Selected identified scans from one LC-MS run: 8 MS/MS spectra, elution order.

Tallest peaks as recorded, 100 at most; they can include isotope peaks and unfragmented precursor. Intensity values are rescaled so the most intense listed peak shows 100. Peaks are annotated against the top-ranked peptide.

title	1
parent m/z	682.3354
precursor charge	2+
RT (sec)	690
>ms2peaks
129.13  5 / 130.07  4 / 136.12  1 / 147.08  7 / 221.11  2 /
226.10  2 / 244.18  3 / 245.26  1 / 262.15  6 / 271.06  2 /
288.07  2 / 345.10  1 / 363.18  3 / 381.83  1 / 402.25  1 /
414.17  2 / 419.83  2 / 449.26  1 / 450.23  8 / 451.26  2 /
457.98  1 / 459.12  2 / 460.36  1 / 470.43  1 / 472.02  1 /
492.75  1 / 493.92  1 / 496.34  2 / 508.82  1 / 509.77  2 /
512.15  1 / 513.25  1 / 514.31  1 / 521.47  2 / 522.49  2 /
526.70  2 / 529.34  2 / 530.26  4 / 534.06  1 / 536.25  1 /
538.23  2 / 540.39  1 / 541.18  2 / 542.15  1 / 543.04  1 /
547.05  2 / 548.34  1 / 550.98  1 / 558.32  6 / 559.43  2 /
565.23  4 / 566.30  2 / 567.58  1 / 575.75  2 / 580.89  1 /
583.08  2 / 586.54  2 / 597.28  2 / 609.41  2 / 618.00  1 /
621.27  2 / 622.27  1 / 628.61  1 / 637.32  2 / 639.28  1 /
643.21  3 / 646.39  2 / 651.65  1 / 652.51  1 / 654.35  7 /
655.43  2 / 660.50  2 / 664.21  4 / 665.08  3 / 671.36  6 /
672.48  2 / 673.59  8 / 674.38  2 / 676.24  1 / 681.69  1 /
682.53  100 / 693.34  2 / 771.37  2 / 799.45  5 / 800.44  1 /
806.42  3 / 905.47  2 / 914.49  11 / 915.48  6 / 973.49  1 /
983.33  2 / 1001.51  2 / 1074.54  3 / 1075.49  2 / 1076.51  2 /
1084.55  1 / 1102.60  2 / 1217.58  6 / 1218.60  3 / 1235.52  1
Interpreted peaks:
- y1-H2O, 129.13
- y1, 147.08
- y2-H2O, 244.18
- y2, 262.15
- b2-NH3, 271.06
- b2, 288.07
- y3, 363.18
- b3, 402.25
- y4, 450.23
- y4 iso1, 451.26
- b4, 459.12
- a5, 530.26
- b5-NH3, 541.18
- b5, 558.32
- b5 iso1, 559.43
- y5, 565.23
- y5 iso1, 566.30
- b6-NH3, 654.35
- b6-NH3 iso1, 655.43
- b6, 671.36
- b6 iso1, 672.48
- prec-H2O++, 673.59
- y6, 693.34
- b7, 799.45
- b7 iso1, 800.44
- y7, 806.42
- y8, 905.47
- b8, 914.49
- b8 iso1, 915.48
- b9, 1001.51
- y10, 1076.51
- b10-H2O, 1084.55
- b10, 1102.60
- b11, 1217.58
- b11 iso1, 1218.60
Best match: MRNGVLQDSTDK
Posterior probability: 0.99
Molecular formula: C54H94N18O21S
Monoisotopic mass: 1362.6562 Da
Error: +0.1 ppm
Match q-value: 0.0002
Taxon: Mus musculus

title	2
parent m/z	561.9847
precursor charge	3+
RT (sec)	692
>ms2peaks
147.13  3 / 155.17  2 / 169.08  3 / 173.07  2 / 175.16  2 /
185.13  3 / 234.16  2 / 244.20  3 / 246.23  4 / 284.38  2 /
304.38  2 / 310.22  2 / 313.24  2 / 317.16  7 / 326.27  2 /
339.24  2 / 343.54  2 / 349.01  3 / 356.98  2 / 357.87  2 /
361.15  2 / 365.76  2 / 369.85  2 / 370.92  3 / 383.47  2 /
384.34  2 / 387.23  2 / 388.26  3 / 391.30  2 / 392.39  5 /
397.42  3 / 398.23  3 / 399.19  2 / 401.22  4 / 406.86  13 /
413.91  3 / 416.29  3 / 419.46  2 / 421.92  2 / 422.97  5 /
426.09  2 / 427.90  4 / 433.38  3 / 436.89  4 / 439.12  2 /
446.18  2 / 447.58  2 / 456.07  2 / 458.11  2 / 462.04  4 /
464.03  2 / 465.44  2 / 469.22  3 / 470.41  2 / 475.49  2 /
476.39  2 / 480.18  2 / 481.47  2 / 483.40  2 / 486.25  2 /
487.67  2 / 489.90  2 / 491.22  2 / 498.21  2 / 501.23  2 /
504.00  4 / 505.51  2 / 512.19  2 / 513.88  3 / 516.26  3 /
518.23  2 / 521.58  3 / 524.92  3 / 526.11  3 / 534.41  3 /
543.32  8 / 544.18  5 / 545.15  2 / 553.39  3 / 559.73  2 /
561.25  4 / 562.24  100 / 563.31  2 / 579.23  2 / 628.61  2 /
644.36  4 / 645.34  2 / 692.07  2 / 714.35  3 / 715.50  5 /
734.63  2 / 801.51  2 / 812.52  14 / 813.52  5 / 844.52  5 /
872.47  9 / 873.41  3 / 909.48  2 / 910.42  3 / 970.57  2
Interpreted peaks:
- y1, 147.13
- y2, 234.16
- b6++, 357.87
- b7++, 401.22
- y8++, 406.86
- b8++, 436.89
- y5, 543.32
- y6, 644.36
- y6 iso1, 645.34
- b6, 714.35
- y7, 715.50
- b7, 801.51
- y8, 812.52
- y8 iso1, 813.52
- b8, 872.47
- b8 iso1, 873.41
- y10, 970.57
Best match: KREQTASAPATPLVSK
Posterior probability: 0.99
Molecular formula: C72H126N22O24
Monoisotopic mass: 1682.9315 Da
Error: +0.4 ppm
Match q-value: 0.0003
Taxon: Mus musculus

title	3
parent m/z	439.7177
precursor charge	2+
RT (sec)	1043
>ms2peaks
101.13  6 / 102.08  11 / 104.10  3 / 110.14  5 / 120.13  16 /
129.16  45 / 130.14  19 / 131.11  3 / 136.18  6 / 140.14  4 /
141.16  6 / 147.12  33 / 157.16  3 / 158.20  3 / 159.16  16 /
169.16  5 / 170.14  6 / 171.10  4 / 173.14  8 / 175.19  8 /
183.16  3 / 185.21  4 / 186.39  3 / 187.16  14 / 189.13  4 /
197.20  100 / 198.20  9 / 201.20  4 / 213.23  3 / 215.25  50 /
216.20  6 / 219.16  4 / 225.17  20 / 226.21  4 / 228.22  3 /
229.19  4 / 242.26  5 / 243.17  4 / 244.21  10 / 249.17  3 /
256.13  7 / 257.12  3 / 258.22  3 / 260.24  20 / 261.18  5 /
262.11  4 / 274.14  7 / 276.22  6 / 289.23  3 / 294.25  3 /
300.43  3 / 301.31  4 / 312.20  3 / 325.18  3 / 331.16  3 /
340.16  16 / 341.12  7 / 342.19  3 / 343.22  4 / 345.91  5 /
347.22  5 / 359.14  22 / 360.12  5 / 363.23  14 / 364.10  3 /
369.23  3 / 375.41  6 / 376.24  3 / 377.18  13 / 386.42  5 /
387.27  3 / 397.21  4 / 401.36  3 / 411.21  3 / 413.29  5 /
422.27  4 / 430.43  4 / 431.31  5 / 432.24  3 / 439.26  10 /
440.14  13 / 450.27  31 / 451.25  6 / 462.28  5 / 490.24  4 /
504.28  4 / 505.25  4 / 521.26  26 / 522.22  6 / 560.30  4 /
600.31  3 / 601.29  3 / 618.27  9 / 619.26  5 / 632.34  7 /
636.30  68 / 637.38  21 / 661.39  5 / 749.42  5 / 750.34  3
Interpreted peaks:
- a1, 102.08
- y1-H2O, 129.16
- y1, 147.12
- a2, 215.25
- b2-H2O, 225.17
- y2, 260.24
- b3-H2O, 340.16
- y3, 363.23
- y3 iso1, 364.10
- b4-H2O, 411.21
- y4, 450.27
- y4 iso1, 451.25
- y5-NH3, 504.28
- y5, 521.26
- y5 iso1, 522.22
- y6-H2O, 618.27
- y6, 636.30
- y6 iso1, 637.38
- y7, 749.42
- y7 iso1, 750.34
Best match: EIDASCIK
Posterior probability: 0.85
Not ruled out: ELDASCIK (0.10)
I/L variants: identical fragment masses.
Molecular formula: C36H63N9O14S
Monoisotopic mass: 877.4215 Da
Error: -0.8 ppm

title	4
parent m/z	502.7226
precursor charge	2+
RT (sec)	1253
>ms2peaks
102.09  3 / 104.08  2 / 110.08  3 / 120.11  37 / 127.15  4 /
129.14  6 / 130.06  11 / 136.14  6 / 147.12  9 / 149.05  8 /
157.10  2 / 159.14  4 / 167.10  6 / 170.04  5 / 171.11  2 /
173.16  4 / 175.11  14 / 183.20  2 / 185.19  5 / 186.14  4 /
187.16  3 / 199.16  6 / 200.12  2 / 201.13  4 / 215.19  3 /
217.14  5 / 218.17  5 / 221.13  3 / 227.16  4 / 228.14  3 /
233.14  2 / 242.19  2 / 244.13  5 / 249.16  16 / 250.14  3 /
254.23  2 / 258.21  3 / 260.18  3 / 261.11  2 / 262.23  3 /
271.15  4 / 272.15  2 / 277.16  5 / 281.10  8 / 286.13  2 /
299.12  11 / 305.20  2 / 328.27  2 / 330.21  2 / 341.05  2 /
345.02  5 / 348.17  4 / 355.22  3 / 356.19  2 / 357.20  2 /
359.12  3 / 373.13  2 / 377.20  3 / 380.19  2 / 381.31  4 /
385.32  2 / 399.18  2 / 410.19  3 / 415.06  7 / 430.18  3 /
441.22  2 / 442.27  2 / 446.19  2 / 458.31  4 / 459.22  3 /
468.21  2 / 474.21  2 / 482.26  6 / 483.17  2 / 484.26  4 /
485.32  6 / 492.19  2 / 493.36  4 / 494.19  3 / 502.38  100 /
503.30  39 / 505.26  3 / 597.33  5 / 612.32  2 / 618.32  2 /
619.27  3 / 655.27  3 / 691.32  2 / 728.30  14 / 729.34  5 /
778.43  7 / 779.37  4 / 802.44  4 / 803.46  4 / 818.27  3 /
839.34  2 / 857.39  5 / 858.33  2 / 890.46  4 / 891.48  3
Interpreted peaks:
- Imm-M, 104.08
- y1-H2O, 129.14
- y1-NH3, 130.06
- Imm-Y, 136.14
- y1, 147.12
- y2-NH3, 201.13
- y2, 218.17
- a2, 249.16
- b2, 277.16
- y5++, 299.12
- a3, 380.19
- y3, 381.31
- y4, 482.26
- y4 iso1, 483.17
- b4-H2O, 505.26
- y5, 597.33
- y6, 728.30
- y6 iso1, 729.34
- y7-H2O, 839.34
- y7, 857.39
- b7, 858.33
Best match: FEMDTYAK
Posterior probability: 0.99
Molecular formula: C45H65N9O15S
Monoisotopic mass: 1003.4321 Da
Error: -1.4 ppm
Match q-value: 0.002
Taxon: Mus musculus

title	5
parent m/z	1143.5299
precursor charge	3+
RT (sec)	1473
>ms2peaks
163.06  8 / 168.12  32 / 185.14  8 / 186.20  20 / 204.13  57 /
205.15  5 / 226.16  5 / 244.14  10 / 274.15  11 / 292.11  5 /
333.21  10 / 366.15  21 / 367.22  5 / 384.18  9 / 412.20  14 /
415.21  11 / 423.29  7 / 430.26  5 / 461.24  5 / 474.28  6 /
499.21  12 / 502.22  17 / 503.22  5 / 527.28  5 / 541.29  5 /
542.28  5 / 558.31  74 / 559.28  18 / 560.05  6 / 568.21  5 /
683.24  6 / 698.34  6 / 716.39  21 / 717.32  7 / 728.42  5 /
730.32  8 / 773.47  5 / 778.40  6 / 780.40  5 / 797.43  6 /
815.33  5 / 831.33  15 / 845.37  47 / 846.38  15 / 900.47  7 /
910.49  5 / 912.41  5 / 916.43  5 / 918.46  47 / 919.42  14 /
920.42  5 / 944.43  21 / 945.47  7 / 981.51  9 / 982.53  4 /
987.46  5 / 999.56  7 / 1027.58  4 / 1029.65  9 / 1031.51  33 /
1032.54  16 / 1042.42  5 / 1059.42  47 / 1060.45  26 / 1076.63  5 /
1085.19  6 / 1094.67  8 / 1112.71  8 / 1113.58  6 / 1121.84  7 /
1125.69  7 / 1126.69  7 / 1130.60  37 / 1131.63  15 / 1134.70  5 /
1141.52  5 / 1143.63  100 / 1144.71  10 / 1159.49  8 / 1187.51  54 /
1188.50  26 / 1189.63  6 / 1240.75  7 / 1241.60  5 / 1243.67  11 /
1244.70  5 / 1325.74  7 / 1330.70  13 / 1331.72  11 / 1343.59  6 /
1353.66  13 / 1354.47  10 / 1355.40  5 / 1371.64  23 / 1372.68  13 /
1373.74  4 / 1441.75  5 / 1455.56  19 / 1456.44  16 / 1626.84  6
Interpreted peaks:
- y3, 333.21
- b6++, 366.15
- b3, 415.21
- b7++, 423.29
- y4, 461.24
- a4, 474.28
- b4, 502.22
- b4 iso1, 503.22
- y5-NH3, 541.29
- y5, 558.31
- y5 iso1, 559.28
- y7-H2O, 698.34
- y7, 716.39
- y7 iso1, 717.32
- b6, 730.32
- b14++, 778.40
- y15++, 780.40
- y8, 831.33
- b7, 845.37
- b7 iso1, 846.38
- y9-H2O, 900.47
- a8, 916.43
- y9, 918.46
- y9 iso1, 919.42
- b8, 944.43
- b8 iso1, 945.47
- y20++, 1029.65
- y10, 1031.51
- y10 iso1, 1032.54
- b9-NH3, 1042.42
- b9, 1059.42
- b9 iso1, 1060.45
- y22++, 1121.84
- y11, 1130.60
- y11 iso1, 1131.63
- a10, 1159.49
- b10, 1187.51
- b10 iso1, 1188.50
- y12, 1243.67
- y12 iso1, 1244.70
- y13, 1330.70
- y13 iso1, 1331.72
- a12, 1343.59
- b12-H2O, 1353.66
- b12-H2O iso1, 1354.47
- b12, 1371.64
- b12 iso1, 1372.68
- y14-NH3, 1441.75
- b15, 1626.84
Best match: REESPMDVDQPSPSAQDTQSIVISDGTPQGEK
Posterior probability: 0.98
Molecular formula: C140H226N40O58S
Monoisotopic mass: 3427.5685 Da
Error: -0.2 ppm
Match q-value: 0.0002
Taxon: Mus musculus

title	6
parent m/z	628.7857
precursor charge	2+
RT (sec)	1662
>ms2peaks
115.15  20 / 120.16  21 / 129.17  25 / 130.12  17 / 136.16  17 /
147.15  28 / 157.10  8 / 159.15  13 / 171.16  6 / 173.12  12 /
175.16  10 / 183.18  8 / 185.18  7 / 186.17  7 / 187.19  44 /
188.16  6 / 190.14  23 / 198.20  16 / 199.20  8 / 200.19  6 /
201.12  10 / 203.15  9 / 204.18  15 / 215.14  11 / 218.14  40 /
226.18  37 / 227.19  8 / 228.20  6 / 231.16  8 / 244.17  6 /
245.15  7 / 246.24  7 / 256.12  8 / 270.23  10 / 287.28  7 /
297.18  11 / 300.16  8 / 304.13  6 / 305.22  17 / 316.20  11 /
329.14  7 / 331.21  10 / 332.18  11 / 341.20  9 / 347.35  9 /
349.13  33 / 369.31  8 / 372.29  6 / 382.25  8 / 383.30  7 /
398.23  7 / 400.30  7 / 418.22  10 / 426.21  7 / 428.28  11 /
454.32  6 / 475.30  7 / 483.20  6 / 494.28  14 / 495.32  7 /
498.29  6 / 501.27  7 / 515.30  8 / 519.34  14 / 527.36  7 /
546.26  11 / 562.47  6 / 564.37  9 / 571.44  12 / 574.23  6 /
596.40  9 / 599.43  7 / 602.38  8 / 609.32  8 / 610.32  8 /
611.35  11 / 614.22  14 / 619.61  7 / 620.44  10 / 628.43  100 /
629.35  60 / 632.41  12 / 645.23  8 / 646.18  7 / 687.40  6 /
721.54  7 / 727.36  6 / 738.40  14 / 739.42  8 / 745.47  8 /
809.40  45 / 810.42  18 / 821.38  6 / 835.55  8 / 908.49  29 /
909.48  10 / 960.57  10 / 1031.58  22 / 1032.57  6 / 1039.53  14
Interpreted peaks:
- Imm-F, 120.16
- y1-H2O, 129.17
- y1, 147.15
- a2, 190.14
- b2-NH3, 201.12
- b2, 218.14
- y2, 246.24
- y5++, 305.22
- b3-H2O, 331.21
- b3-NH3, 332.18
- y3, 347.35
- b3, 349.13
- y4, 494.28
- b5-H2O, 501.27
- b5, 519.34
- y5, 609.32
- y6, 738.40
- y6 iso1, 739.42
- y7, 809.40
- y7 iso1, 810.42
- y8, 908.49
- y8 iso1, 909.48
- y9, 1039.53
Best match: NCMVAEDFTVK
Posterior probability: 0.99
Molecular formula: C53H85N13O18S2
Monoisotopic mass: 1255.5577 Da
Error: -0.7 ppm
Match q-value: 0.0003
Taxon: Mus musculus

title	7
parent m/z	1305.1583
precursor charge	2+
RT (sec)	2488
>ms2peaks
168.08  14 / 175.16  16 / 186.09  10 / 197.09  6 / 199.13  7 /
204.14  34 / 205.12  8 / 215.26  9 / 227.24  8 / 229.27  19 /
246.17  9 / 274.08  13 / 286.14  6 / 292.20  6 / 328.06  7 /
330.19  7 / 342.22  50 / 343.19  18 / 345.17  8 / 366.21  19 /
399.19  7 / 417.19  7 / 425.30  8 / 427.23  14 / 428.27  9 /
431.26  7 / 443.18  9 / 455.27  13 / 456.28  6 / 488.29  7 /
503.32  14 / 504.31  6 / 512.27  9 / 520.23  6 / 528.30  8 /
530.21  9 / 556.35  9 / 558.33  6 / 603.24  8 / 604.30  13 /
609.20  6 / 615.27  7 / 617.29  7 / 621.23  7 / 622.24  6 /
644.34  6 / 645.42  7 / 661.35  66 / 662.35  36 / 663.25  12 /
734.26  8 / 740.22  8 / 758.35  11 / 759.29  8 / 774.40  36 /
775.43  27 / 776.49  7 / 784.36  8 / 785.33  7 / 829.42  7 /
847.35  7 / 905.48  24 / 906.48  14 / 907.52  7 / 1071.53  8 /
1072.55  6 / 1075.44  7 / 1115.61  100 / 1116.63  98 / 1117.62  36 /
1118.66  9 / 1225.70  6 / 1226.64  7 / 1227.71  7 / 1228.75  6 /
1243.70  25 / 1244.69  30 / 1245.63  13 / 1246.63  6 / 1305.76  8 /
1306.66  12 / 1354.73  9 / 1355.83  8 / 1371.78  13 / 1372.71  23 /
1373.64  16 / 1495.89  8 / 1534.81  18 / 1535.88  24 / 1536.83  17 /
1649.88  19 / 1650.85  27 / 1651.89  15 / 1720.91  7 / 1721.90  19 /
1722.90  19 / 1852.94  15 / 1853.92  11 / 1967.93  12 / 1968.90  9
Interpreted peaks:
- y1, 175.16
- b2, 229.27
- y2, 246.17
- b3, 342.22
- y3, 345.17
- a4, 427.23
- b4, 455.27
- y5, 503.32
- y5 iso1, 504.31
- a5, 528.30
- b5, 556.35
- y6, 604.30
- a6, 615.27
- y7-NH3, 644.34
- y7, 661.35
- y7 iso1, 662.35
- b7, 758.35
- y8, 774.40
- y9, 905.48
- y9 iso1, 906.48
- b10, 1075.44
- y11, 1115.61
- y12-H2O, 1225.70
- y12-NH3, 1226.64
- y12, 1243.70
- y13-NH3, 1354.73
- y13-NH3 iso1, 1355.83
- y13, 1371.78
- y14, 1534.81
- y15, 1649.88
- y16, 1720.91
Best match: LDLITSDMADYQQPLMIGTGTVAR
Posterior probability: 0.90
Molecular formula: C112H185N29O38S2
Monoisotopic mass: 2608.2877 Da
Error: +5.5 ppm
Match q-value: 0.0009
Taxon: Mus musculus

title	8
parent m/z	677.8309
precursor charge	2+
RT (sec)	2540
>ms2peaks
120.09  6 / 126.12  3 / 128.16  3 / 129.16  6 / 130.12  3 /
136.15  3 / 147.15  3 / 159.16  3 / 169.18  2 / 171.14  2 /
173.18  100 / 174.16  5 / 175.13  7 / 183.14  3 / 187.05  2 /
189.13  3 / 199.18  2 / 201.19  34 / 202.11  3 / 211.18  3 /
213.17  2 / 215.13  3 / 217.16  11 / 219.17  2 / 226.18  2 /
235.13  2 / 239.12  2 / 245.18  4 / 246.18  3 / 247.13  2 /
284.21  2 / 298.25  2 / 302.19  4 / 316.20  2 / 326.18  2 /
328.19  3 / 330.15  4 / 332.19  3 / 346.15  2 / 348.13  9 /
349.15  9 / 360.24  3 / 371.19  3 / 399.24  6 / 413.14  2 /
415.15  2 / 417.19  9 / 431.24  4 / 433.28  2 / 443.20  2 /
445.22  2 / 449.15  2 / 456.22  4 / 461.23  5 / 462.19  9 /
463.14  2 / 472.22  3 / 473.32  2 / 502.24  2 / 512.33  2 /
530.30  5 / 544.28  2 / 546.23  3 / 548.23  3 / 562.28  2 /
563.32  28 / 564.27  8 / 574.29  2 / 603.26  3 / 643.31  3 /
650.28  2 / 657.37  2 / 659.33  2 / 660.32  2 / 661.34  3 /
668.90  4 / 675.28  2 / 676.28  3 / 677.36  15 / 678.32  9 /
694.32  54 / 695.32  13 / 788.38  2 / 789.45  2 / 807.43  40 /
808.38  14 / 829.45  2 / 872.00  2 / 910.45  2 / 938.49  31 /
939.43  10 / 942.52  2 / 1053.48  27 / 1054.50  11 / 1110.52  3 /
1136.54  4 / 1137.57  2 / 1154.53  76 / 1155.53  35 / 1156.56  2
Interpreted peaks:
- a2, 173.18
- y1, 175.13
- b2-H2O, 183.14
- b2, 201.19
- y2, 246.18
- b3-H2O, 284.21
- b3, 302.19
- y3-NH3, 332.19
- y6++, 348.13
- y3, 349.15
- b4-H2O, 399.24
- b4, 417.19
- y4-NH3, 445.22
- y4, 462.19
- y4 iso1, 463.14
- b5-H2O, 530.30
- y5-NH3, 546.23
- b5, 548.23
- y5, 563.32
- y5 iso1, 564.27
- b6-H2O, 643.31
- b6, 661.34
- y6, 694.32
- y6 iso1, 695.32
- y7-H2O, 789.45
- y7, 807.43
- y7 iso1, 808.38
- y8, 938.49
- y8 iso1, 939.43
- y9, 1053.48
- y9 iso1, 1054.50
- y10-H2O, 1136.54
- y10, 1154.53
- y10 iso1, 1155.53
Best match: TVTDMLMTICAR
Posterior probability: 0.99
Molecular formula: C55H99N15O18S3
Monoisotopic mass: 1353.6455 Da
Error: +1.3 ppm
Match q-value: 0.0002
Taxon: Mus musculus

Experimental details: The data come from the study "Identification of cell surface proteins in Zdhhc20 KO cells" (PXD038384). This one is from Mus musculus. The sample: material: pancreatic cancer cells; genotype: wild type (parental); extract: cell surface biotinylation enrichment. Digestion of the proteins employed trypsin. Acquisition details: instrument Orbitrap Fusion Lumos, fragmentation HCD. Low-resolution MS/MS; allow 0.5 m/z on fragment masses.